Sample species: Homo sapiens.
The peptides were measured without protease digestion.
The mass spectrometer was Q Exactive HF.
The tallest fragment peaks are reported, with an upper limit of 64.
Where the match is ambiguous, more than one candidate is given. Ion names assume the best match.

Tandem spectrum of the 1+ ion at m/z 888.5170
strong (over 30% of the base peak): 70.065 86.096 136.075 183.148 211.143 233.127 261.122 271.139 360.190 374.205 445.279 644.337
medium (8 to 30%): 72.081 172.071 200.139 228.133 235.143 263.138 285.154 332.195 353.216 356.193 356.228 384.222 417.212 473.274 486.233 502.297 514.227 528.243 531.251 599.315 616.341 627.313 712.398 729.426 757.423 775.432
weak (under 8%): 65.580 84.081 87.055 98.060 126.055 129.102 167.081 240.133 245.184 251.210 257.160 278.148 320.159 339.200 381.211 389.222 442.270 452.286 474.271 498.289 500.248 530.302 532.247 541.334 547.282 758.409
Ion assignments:
m/z 70.065: imm. P
m/z 72.081: imm. V
m/z 86.096: imm. L/I
m/z 87.055: imm. N
m/z 136.075: imm. Y
m/z 172.071: internal GN
m/z 183.148: a2
m/z 200.139: internal NL-CO
m/z 211.143: b2
m/z 228.133: internal NL
m/z 233.127: internal PY-CO
m/z 235.143: internal YV-CO
m/z 245.184: y2
m/z 261.122: internal PY
m/z 263.138: internal YV
m/z 271.139: internal VGN
m/z 285.154: internal GNL
m/z 320.159: internal YVG
m/z 360.190: internal PYV
m/z 374.205: b3
m/z 384.222: internal VGNL
m/z 417.212: internal PYVG
m/z 445.279: a4
m/z 473.274: b4
m/z 498.289: y5-NH3
m/z 531.251: internal PYVGN
m/z 616.341: a6
m/z 627.313: b6-NH3
m/z 644.337: b6
m/z 729.426: a7
m/z 757.423: b7
m/z 758.409: y7-NH3
m/z 775.432: y7
Sequence: LPYVGNLI
How sure: near certain, 99%
Lower-ranked matches: none
Calculated monoisotopic mass: 887.5117 Da
Mass error: -2.2 ppm
Bond coverage: 6 of 7
Protein match: E3 ubiquitin-protein ligase UBR4 (UBR4, Q5T4S7)
Protein positions: 4206-4213
Taxon: Homo sapiens
Measured neutral mass: 887.510 Da